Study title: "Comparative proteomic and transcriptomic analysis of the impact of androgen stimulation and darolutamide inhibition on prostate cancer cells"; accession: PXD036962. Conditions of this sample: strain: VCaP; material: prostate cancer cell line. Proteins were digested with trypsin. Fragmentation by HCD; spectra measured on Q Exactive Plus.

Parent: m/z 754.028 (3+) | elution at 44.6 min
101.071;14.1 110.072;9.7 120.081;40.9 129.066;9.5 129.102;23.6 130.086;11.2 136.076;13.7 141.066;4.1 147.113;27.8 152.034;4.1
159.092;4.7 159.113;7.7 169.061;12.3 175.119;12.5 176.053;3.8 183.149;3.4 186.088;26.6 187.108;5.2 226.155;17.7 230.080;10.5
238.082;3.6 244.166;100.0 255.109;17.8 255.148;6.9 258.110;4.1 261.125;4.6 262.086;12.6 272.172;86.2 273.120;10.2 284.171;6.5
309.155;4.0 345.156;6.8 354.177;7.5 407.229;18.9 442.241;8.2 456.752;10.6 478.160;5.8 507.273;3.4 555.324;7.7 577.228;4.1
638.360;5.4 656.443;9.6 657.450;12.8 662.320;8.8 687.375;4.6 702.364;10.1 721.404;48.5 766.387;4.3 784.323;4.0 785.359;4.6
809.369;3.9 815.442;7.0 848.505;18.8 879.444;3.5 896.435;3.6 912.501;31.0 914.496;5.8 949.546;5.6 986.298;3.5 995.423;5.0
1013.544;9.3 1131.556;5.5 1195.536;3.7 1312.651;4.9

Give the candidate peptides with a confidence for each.
  GQSVNM[Oxidation]TDVNGQTPLM[Oxidation]LSAHK [high]

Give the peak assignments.
147.113 -> y1+, 284.171 -> y2+, 442.241 -> y4+, 555.324 -> y5+, 702.364 -> y6+, 815.442 -> y7+, 912.501 -> y8+, 456.752 -> y8++, 1013.544 -> y9+, 507.273 -> y9++, 186.088 -> b2+, 273.120 -> b3+, 129.102 -> y1-H2O+, 130.086 -> y1-NH3+, 638.360 -> y6-CH4SO+, 949.546 -> y9-CH4SO+, 169.061 -> b2-NH3+, 255.109 -> b3-H2O+, 354.177 -> b4-H2O+, 478.160 -> NM[Oxidation]TD internal, 101.071 -> Imm-Q, 110.072 -> Imm-H

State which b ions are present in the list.
b2 and b3.